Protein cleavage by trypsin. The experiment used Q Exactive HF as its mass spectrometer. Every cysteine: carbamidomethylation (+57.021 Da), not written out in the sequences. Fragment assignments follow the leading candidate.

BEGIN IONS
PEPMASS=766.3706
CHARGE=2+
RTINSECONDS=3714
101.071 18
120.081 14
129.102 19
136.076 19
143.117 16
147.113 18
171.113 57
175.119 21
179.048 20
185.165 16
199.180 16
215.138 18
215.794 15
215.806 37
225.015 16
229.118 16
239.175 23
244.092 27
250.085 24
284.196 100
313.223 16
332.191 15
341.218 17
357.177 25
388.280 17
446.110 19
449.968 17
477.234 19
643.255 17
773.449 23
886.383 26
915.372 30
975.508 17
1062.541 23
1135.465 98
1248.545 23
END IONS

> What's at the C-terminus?
C = cysteine.

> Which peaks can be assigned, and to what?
[(101.07, "imm. Q"), (136.08, "imm. Y"), (143.12, "a2"), (171.11, "b2"), (179.05, "y1"), (250.09, "y2"), (284.20, "b3"), (643.26, "y6"), (915.37, "y9"), (1135.47, "y11"), (1248.55, "y12")]

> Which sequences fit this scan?
VAIIGYGSQGHAQAC
Chance of being right: 99%
Not ruled out: -

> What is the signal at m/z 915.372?
The peak at m/z 915.372 is the ion y9, which here means the last 9 residues (GSQGHAQAC), charge 1+.